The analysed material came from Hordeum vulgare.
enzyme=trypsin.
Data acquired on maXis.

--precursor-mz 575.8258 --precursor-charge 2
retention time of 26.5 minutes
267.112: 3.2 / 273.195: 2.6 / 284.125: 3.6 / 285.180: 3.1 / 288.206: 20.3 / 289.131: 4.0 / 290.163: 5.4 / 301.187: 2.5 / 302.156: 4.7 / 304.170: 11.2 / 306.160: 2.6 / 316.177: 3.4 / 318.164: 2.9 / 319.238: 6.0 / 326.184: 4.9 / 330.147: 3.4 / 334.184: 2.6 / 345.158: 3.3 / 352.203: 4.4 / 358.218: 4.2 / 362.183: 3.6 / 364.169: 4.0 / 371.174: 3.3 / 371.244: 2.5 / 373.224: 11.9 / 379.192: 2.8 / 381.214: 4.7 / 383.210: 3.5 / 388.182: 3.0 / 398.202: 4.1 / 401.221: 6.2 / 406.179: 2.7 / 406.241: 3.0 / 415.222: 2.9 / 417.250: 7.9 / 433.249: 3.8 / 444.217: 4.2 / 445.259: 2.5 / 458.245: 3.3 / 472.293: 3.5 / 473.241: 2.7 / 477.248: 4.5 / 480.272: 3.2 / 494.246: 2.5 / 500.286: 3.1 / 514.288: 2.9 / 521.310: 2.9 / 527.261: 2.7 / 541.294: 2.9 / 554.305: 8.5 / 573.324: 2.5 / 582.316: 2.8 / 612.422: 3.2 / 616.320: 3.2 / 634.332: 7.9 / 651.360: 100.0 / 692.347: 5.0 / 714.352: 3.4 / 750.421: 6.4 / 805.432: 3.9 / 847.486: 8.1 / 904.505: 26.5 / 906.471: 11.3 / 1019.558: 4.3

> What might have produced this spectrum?
  VFGPVPHELR | 99%

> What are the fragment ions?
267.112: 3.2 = int(HE) / 273.195: 2.6 = n/a / 284.125: 3.6 = n/a / 285.180: 3.1 = n/a / 288.206: 20.3 = y2 / 289.131: 4.0 = n/a / 290.163: 5.4 = n/a / 301.187: 2.5 = n/a / 302.156: 4.7 = n/a / 304.170: 11.2 = b3 / 306.160: 2.6 = n/a / 316.177: 3.4 = n/a / 318.164: 2.9 = n/a / 319.238: 6.0 = n/a / 326.184: 4.9 = y5^2 / 330.147: 3.4 = n/a / 334.184: 2.6 = n/a / 345.158: 3.3 = n/a / 352.203: 4.4 = n/a / 358.218: 4.2 = n/a / 362.183: 3.6 = n/a / 364.169: 4.0 = n/a / 371.174: 3.3 = n/a / 371.244: 2.5 = n/a / 373.224: 11.9 = a4 / 379.192: 2.8 = n/a / 381.214: 4.7 = n/a / 383.210: 3.5 = b4-18 / 388.182: 3.0 = n/a / 398.202: 4.1 = n/a / 401.221: 6.2 = b4 / 406.179: 2.7 = n/a / 406.241: 3.0 = n/a / 415.222: 2.9 = n/a / 417.250: 7.9 = y3 / 433.249: 3.8 = n/a / 444.217: 4.2 = n/a / 445.259: 2.5 = n/a / 458.245: 3.3 = n/a / 472.293: 3.5 = a5 / 473.241: 2.7 = n/a / 477.248: 4.5 = int(PHEL) / 480.272: 3.2 = n/a / 494.246: 2.5 = n/a / 500.286: 3.1 = b5 / 514.288: 2.9 = n/a / 521.310: 2.9 = n/a / 527.261: 2.7 = n/a / 541.294: 2.9 = n/a / 554.305: 8.5 = y4 / 573.324: 2.5 = n/a / 582.316: 2.8 = n/a / 612.422: 3.2 = n/a / 616.320: 3.2 = n/a / 634.332: 7.9 = y5-17 / 651.360: 100.0 = y5 / 692.347: 5.0 = n/a / 714.352: 3.4 = n/a / 750.421: 6.4 = y6 / 805.432: 3.9 = n/a / 847.486: 8.1 = y7 / 904.505: 26.5 = y8 / 906.471: 11.3 = n/a / 1019.558: 4.3 = n/a